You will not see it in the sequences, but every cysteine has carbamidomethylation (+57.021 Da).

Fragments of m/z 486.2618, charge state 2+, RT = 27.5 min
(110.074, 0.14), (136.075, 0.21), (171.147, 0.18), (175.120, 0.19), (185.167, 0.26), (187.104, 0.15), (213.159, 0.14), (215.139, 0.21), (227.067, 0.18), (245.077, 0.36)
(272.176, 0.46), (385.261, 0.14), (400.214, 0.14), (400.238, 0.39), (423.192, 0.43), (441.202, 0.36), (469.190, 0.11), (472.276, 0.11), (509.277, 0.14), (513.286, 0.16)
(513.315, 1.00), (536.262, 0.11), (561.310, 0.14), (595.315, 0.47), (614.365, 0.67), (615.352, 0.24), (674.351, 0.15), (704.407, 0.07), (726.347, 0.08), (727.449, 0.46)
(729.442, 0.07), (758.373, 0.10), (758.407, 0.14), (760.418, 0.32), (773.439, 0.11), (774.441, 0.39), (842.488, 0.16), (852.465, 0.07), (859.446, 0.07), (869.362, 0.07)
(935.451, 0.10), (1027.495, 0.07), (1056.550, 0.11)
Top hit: EVETQLPR [99%]
Modified residues: none | Calculated mass: 970.5084 Da | Precursor mass error: +0.7 ppm | Cleavages seen: 6 of 7 | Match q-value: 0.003 | Protein's organism: Pan troglodytes | Residues the ladder does not order: V2-E3
Fragment assignments:
175.120 → y1
272.176 → y2
385.261 → y3
441.202 → b4-H2O
513.315 → y4
614.365 → y5
842.488 → y7

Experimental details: Species in the dataset: Pan troglodytes and Pongo pygmaeus. Experimental condition: material: sperm cells. The protease here was trypsin. Measured on Orbitrap Fusion.